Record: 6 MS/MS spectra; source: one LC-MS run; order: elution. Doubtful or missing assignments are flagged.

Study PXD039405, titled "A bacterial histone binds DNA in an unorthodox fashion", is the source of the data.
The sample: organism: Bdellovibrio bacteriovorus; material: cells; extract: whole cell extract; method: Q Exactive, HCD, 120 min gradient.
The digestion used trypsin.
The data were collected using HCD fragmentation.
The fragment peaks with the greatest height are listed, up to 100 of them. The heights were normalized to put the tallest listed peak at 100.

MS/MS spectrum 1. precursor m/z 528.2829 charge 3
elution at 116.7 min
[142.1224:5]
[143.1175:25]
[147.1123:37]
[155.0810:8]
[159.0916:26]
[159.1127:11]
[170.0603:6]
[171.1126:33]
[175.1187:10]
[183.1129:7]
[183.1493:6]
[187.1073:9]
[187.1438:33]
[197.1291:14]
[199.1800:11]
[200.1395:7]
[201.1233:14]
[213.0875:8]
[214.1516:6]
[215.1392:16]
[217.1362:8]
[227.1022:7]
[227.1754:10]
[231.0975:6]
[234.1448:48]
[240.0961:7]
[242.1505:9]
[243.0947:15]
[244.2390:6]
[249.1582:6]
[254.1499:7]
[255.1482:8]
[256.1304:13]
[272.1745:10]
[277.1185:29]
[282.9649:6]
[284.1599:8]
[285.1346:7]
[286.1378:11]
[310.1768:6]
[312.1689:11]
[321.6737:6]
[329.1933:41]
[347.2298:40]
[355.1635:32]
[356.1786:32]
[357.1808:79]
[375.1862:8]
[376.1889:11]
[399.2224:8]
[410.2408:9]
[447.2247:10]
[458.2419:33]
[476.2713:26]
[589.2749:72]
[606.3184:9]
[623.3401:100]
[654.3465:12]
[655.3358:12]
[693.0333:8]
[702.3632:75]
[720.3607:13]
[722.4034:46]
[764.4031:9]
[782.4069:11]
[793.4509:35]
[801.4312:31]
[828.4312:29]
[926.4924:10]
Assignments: 175.1187 -> y1 +R | 272.1745 -> y2 +P | 329.1933 -> y3 +G | 458.2419 -> y4 +E | 589.2749 -> y5 +M | 702.3632 -> y6 +L | 801.4312 -> y7 +V | 242.1505 -> b2 +QI | 654.3465 -> b6 | 782.4069 -> b7 +Q | 255.1482 -> y2-NH3 | 312.1689 -> y3-NH3 | 286.1378 -> y5-H2O++ | 410.2408 -> b4-H2O | 764.4031 -> b7-H2O | 214.1516 -> a2 | 284.1599 -> internal VSP | 355.1635 -> internal PEQ | 357.1808 -> internal EQV
What it could be:
1. QIVSPEQVLMEGPR - confident

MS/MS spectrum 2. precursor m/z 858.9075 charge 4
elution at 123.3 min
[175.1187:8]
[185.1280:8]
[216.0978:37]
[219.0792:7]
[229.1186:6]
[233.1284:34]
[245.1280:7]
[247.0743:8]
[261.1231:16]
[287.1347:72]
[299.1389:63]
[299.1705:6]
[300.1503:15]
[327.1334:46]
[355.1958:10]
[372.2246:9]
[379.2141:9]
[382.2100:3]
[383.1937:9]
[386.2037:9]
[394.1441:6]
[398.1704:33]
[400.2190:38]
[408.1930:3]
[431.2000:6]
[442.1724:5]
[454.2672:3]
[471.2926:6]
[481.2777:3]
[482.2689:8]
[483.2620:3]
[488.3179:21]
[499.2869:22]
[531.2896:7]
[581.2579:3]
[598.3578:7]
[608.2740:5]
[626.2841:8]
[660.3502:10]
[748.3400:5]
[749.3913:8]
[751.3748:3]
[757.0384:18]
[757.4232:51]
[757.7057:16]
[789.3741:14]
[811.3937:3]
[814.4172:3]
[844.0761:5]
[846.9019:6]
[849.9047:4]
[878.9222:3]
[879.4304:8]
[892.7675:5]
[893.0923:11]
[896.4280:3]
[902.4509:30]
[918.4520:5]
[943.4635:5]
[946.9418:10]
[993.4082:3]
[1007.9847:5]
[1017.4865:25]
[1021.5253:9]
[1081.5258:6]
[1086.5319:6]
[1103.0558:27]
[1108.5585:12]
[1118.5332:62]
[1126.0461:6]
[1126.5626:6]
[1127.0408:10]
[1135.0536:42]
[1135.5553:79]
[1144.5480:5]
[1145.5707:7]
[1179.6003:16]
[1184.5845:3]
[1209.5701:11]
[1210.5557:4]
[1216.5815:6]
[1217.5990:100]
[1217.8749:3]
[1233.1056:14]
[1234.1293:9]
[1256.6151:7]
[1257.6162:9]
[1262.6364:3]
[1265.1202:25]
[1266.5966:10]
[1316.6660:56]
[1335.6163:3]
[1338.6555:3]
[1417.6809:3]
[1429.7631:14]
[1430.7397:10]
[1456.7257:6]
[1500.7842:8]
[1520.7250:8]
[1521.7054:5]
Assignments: 175.1187 -> y1 +R | 488.3179 -> y4 +IIS | 757.4232 -> y7 +PGD | 379.2141 -> y7++ | 1021.5253 -> y9 +YT | 1108.5585 -> y10 +S | 1179.6003 -> y11 +A | 1520.7250 -> y14 +GHM[Oxidation] | 878.9222 -> y16++ +HV | 1086.5319 -> y21++ | 1135.0536 -> y22++ +P | 757.0384 -> y22+++ | 1216.5815 -> y23++ +Y | 811.3937 -> y23+++ | 1265.1202 -> y24++ +P | 1338.6555 -> y25++ +F | 892.7675 -> y25+++ | 327.1334 -> b2 +YY | 398.1704 -> b3 +A | 626.2841 -> b5 +LD | 245.1280 -> y2-NH3 | 471.2926 -> y4-NH3 | 1262.6364 -> y12-CH4SO | 1456.7257 -> y14-CH4SO | 1103.0558 -> y22-CH4SO++ | 1126.0461 -> y22-H2O++ | 1184.5845 -> y23-CH4SO++ | 1233.1056 -> y24-CH4SO++ | 1256.6151 -> y24-NH3++ | 608.2740 -> b5-H2O | 299.1389 -> a2 | 216.0978 -> internal ASG | 383.1937 -> internal PGDI | 394.1441 -> internal DMF | 408.1930 -> internal FPY | 1135.5553 -> y22++ isotope
What it could be:
1. YYALDMFPYPSASGLHVGHM[Oxidation]ASYTPGDIISR - confident

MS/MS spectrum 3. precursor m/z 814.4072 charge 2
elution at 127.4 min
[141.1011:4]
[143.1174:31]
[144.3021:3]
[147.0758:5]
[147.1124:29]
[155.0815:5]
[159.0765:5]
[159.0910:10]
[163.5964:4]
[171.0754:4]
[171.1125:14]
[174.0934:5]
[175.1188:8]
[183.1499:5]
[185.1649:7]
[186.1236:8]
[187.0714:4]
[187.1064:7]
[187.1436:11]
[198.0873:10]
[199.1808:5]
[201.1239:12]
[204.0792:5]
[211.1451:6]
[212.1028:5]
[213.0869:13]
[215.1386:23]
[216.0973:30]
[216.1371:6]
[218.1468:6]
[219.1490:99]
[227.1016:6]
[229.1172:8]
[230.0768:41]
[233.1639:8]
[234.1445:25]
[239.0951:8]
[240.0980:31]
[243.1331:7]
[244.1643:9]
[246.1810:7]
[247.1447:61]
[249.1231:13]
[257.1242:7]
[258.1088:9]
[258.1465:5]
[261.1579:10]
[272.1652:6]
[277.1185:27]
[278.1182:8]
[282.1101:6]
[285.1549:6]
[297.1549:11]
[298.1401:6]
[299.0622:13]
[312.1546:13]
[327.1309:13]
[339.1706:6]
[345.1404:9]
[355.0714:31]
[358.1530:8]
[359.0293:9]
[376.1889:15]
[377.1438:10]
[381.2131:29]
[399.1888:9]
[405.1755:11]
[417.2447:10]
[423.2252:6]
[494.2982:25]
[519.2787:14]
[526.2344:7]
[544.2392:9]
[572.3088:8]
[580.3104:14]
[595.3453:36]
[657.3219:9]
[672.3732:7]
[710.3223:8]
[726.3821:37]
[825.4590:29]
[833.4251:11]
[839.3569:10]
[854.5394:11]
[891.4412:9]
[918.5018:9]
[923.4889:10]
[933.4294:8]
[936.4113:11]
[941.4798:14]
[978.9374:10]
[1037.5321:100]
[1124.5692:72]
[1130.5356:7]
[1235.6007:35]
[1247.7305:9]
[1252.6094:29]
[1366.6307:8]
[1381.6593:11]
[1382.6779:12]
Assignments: 147.1124 -> y1 +K | 234.1445 -> y2 +S | 381.2131 -> y3 +F | 494.2982 -> y4 +L | 595.3453 -> y5 +T | 726.3821 -> y6 +M | 825.4590 -> y7 +V | 1037.5321 -> y9 +PD | 519.2787 -> y9++ | 1124.5692 -> y10 +S | 1252.6094 -> y11 +Q | 1381.6593 -> y12 +E | 247.1447 -> b2 +VF | 376.1889 -> b3 +E | 216.1371 -> y2-H2O | 1235.6007 -> y11-NH3 | 219.1490 -> a2 | 187.1436 -> internal TL-CO | 198.0873 -> internal QS-H2O | 213.0869 -> internal PD | 215.1386 -> internal TL | 216.0973 -> internal QS | 233.1639 -> internal LF-CO | 240.0980 -> internal EQ-H2O | 249.1231 -> internal FE-CO | 258.1088 -> internal EQ | 261.1579 -> internal LF | 277.1185 -> internal FE | 312.1546 -> internal PDV | 327.1309 -> internal EQS-H2O | 345.1404 -> internal EQS | 399.1888 -> internal SPDV | 405.1755 -> internal FEQ
What it could be:
1. VFEQSPDVMTLFSK - confident

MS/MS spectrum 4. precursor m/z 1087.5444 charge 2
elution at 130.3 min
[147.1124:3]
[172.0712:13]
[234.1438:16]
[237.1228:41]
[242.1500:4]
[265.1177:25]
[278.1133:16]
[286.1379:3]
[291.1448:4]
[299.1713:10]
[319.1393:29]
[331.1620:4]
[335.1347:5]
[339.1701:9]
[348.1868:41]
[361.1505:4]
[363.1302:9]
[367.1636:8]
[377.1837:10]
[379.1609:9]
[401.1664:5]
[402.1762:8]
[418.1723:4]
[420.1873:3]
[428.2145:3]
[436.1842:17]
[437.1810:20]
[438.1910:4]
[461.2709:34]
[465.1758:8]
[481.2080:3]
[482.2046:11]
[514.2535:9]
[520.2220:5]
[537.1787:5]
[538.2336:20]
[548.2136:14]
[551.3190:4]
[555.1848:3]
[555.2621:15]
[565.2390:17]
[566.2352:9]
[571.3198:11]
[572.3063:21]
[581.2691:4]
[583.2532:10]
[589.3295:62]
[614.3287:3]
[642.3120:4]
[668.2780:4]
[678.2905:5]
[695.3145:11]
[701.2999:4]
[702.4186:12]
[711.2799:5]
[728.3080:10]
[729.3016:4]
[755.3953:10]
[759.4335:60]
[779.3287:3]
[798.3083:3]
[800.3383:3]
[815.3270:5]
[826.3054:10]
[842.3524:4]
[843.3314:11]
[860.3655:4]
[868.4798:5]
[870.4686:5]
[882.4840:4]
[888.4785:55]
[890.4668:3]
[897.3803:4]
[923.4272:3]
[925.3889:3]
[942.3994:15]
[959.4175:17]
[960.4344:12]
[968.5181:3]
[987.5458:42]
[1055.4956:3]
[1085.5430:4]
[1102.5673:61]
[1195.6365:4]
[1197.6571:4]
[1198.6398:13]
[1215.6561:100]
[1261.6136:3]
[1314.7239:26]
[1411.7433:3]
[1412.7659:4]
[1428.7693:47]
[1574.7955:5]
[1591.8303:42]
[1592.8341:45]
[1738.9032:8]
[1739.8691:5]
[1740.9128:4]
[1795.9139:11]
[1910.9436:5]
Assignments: 147.1124 -> y1 +K | 234.1438 -> y2 +S | 348.1868 -> y3 +N | 461.2709 -> y4 +L | 589.3295 -> y5 +Q | 702.4186 -> y6 +I | 759.4335 -> y7 +G | 888.4785 -> y8 +E | 987.5458 -> y9 +V | 1102.5673 -> y10 +D | 1215.6561 -> y11 +L | 1314.7239 -> y12 +V | 1428.7693 -> y13 +N | 1591.8303 -> y14 +Y | 1738.9032 -> y15 +F | 1795.9139 -> y16 +G | 265.1177 -> b2 +TY | 379.1609 -> b3 +N | 436.1842 -> b4 +G | 583.2532 -> b5 +F | 860.3655 -> b7 +YN | 959.4175 -> b8 +V | 331.1620 -> y3-NH3 | 571.3198 -> y5-H2O | 572.3063 -> y5-NH3 | 870.4686 -> y8-H2O | 1085.5430 -> y10-NH3 | 1197.6571 -> y11-H2O | 1198.6398 -> y11-NH3 | 1411.7433 -> y13-NH3 | 1574.7955 -> y14-NH3 | 361.1505 -> b3-H2O | 418.1723 -> b4-H2O | 565.2390 -> b5-H2O | 728.3080 -> b6-H2O | 842.3524 -> b7-H2O | 843.3314 -> b7-NH3 | 942.3994 -> b8-NH3 | 237.1228 -> a2 | 172.0712 -> internal NG | 242.1500 -> internal IQ | 278.1133 -> internal YN | 286.1379 -> internal VEG | 299.1713 -> internal GIQ | 319.1393 -> internal NGF | 335.1347 -> internal YNG | 377.1837 -> internal YNV | 401.1664 -> internal DVEG | 428.2145 -> internal EGIQ | 482.2046 -> internal YNGF | 1592.8341 -> y14 isotope
What it could be:
1. TYNGFYNVLDVEGIQLNSK - confident

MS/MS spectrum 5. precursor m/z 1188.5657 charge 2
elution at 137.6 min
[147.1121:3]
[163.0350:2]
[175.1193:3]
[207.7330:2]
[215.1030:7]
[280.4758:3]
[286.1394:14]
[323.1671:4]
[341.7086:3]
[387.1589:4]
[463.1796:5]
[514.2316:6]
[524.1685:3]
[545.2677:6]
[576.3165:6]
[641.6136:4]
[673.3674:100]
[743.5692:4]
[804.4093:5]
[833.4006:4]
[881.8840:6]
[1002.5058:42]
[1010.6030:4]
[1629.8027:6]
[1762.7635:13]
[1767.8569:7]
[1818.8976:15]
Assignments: 147.1121 -> y1 +K | 576.3165 -> y5 | 673.3674 -> y6 +P | 804.4093 -> y7 +M | 1002.5058 -> y9 +PT | 215.1030 -> b2 +DV | 286.1394 -> b3 +A | 463.1796 -> internal FGEE | 514.2316 -> internal PTEW
What it could be:
1. DVAFGEEPTEWLPTMPPQFGK - probable

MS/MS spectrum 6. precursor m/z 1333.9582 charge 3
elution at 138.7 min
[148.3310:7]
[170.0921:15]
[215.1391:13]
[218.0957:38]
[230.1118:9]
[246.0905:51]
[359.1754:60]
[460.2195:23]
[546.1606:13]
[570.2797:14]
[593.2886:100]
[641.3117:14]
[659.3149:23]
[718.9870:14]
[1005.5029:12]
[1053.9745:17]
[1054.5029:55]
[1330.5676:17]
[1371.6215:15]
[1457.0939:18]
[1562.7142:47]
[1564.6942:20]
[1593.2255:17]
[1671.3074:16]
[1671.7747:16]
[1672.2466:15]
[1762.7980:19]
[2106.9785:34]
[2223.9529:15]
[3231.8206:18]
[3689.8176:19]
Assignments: 593.2886 -> y5 | 1054.5029 -> y9 | 1562.7142 -> y14 | 2106.9785 -> y19 | 1053.9745 -> y19++ | 246.0905 -> b2 +NM | 359.1754 -> b3 +L | 460.2195 -> b4 +T | 659.3149 -> b6 +QA | 570.2797 -> b5-H2O | 641.3117 -> b6-H2O | 218.0957 -> a2 | 215.1391 -> internal LT | 230.1118 -> internal TQ
What it could be:
1. NMLTQAPSVFGLWATFEPNAFDGQDAHYLGQPGYEK - possible